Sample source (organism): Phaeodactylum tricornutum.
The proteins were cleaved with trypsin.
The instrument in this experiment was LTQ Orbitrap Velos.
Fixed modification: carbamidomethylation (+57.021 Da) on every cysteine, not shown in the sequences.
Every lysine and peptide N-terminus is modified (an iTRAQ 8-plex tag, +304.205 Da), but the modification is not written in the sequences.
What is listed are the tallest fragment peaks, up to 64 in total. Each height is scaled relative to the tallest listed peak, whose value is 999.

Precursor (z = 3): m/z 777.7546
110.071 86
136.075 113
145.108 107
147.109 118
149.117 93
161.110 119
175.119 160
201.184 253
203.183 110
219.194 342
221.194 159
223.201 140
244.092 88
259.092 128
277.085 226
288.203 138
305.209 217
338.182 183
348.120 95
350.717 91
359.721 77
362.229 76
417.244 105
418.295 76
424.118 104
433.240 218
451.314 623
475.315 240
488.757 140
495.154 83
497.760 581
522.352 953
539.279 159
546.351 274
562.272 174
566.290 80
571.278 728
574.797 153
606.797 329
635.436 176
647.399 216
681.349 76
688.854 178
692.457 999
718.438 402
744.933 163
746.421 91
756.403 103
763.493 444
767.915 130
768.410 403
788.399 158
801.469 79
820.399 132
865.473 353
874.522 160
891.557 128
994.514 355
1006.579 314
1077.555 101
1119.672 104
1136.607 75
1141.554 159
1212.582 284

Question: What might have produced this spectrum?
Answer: GLATAM[+15.9949]EM[+15.9949]ALDQAGIAK [confident, 99%]

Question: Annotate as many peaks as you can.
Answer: 692.457 [y4]; 522.352 [y2]; 451.314 [y1]; 763.493 [y5]; 718.438 [b5]; 994.514 [b7]; 865.473 [b6]; 1006.579 [y7]; 1212.582 [b9]; 546.351 [b3]; 475.315 [b2]; 277.085 [int. M[+15.9949]E]; 305.209 [whole tag]; 647.399 [b4]; 635.436 [y3]; 874.522 [y6-NH3]; 1141.554 [b8]; 891.557 [y6]; 1119.672 [y8]; 424.118 [int. M[+15.9949]EM[+15.9949]]; 1077.555 [b8-CH4SO]; 348.120 [int. AM[+15.9949]E]; 244.092 [int. DQ]; 495.154 [int. AM[+15.9949]EM[+15.9949]]; 801.469 [b6-CH4SO]; 362.229 [b1]

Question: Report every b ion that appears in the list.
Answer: b1, b2, b3, b4, b5, b6, b7, b8 and b9.